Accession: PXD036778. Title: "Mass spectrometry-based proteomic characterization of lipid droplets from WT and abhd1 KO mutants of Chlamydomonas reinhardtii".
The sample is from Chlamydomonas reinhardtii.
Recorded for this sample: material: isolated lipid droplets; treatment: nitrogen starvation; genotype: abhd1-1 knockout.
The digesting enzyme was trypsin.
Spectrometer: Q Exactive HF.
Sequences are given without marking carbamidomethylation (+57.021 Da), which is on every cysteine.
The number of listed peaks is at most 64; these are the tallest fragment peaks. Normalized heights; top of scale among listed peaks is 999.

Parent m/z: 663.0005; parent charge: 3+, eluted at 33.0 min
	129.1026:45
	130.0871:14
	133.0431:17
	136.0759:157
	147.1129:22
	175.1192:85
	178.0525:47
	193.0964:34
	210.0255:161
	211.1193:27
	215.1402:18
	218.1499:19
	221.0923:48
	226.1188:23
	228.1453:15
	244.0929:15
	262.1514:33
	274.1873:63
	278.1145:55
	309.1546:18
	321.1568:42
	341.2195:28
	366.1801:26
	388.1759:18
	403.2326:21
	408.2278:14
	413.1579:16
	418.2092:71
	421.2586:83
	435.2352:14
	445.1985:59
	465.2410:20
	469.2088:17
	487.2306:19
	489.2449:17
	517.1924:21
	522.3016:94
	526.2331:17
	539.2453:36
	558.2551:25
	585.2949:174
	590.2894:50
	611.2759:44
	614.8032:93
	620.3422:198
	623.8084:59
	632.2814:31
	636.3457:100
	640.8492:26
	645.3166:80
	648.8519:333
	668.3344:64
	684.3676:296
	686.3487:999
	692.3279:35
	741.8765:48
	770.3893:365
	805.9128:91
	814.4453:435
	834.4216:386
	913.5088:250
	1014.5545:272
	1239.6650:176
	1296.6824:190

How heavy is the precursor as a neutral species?
Evaluating 3 × (m/z − 1.00728) gives 1985.980 Da.

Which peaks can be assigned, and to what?
147.1129: y1; 218.1499: y2; 403.2326: y5; 686.3487: y8; 814.4453: y9; 913.5088: y10; 1014.5545: y11; 1239.6650: y13; 620.3422: y13++; 1296.6824: y14; 648.8519: y14++; 684.3676: y15++; 741.8765: y16++; 770.3893: y17++; 805.9128: y18++; 834.4216: y19++; 130.0871: y1-NH3; 668.3344: y8-H2O; 487.2306: b6-H2O; 129.1026: a2; 193.0964: internal-GY-CO; 221.0923: internal-GY; 226.1188: internal-PQ; 244.0929: internal-AGN[Deamidated]; 278.1145: internal-GYG; 136.0759: imm. Y

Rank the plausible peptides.
VGYGAGN[Deamidated]AGPQTVKPGEGGAAK
Estimated confidence: 99%

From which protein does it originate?
Uncharacterized protein (CHLRE_09g390763v5, A8J195), residues 187 to 208.